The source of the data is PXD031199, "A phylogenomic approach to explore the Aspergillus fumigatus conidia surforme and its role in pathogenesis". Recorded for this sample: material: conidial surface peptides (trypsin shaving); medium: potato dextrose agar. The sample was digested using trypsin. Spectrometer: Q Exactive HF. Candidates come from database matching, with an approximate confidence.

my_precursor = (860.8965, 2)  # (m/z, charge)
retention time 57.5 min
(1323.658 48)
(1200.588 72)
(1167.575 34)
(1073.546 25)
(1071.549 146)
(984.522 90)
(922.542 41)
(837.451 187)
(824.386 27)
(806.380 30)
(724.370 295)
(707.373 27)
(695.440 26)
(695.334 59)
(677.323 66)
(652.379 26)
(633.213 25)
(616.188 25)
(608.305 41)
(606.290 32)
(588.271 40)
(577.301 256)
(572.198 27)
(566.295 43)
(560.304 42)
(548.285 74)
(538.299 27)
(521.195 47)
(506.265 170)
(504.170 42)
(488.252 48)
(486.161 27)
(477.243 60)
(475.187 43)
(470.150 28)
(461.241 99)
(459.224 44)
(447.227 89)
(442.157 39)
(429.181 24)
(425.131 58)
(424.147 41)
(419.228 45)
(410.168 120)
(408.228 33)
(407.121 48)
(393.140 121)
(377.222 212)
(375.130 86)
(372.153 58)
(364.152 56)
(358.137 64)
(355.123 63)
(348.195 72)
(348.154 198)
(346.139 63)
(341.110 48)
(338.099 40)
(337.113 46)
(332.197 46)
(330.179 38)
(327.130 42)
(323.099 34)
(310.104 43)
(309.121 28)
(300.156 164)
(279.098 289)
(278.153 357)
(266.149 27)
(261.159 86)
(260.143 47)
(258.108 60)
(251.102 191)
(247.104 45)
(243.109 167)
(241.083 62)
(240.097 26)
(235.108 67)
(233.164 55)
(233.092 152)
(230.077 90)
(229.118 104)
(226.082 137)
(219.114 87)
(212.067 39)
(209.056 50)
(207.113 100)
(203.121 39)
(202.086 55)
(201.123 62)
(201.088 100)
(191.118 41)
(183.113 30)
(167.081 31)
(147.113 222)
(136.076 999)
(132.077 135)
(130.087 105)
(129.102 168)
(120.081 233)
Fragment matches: 120.081 immonium F; 129.102 y1-H2O; 130.087 y1-NH3; 136.076 immonium Y; 147.113 y1; 191.118 int. FA-CO; 201.088 int. AE; 201.123 int. EV-CO; 207.113 int. SF-CO; 219.114 int. FA; 229.118 int. EV; 230.077 int. DN; 233.164 int. FL-CO; 235.108 int. SF; 240.097 int. QE-H2O; 243.109 int. NQ; 251.102 a2; 258.108 int. QE; 260.143 y2-H2O; 261.159 int. FL; 278.153 y2; 279.098 b2; 300.156 int. AEV; 332.197 int. LFA; 346.139 int. ESF-H2O; 348.154 int. FAE; 358.137 int. DNQ; 364.152 int. ESF; 372.153 int. NQE; 375.130 b3-H2O; 377.222 y3; 393.140 b3; 408.228 int. FLF; 419.228 y7²⁺; 461.241 int. LFAE; 488.252 y4-H2O; 504.170 b4-NH3; 506.265 y4; 521.195 b4; 577.301 y5; 633.213 b5-NH3; 724.370 y6; 837.451 y7; 984.522 y8; 1071.549 y9; 1200.588 y10
Call: YDNQESFLFAEVMK 99%
Calculated monoisotopic mass: 1719.7814 Da
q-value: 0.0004
Neutral mass: 1719.778 Da
Order not fixed by the main ion series: Y1-D2